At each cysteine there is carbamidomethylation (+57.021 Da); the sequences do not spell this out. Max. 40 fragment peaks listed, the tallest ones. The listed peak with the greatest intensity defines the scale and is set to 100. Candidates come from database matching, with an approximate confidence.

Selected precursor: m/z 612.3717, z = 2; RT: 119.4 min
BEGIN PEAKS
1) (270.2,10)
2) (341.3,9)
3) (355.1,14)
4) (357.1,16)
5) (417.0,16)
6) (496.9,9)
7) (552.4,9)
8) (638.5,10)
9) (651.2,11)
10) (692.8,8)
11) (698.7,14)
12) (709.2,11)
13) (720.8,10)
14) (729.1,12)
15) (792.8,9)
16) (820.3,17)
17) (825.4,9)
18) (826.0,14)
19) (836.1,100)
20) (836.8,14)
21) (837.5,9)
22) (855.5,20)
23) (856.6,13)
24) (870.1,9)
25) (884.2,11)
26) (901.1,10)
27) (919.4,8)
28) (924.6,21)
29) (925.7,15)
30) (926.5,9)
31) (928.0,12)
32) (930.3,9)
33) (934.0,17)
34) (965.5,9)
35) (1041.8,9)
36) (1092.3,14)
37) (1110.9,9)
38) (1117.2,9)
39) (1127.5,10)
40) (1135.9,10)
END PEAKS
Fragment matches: 855.5 = y8; 270.2 = b3; 837.5 = y8-H2O; 341.3 = a4; 856.6 = y8 13C
Ranked matches:
1) VLGVPIIVQASQ: tentative, 45%
Observed mass: 1222.729 Da

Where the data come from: Sample species: Homo sapiens. The sample: strain: HEK293 Flp-In T-REx; material: centrosome-nucleus complexes; extract: streptavidin pull-down (BioID). The enzyme used for digestion was trypsin. Instrument used: Orbitrap Fusion. Fragmentation used: CID. The fragment scans are low resolution (about ±0.5 m/z).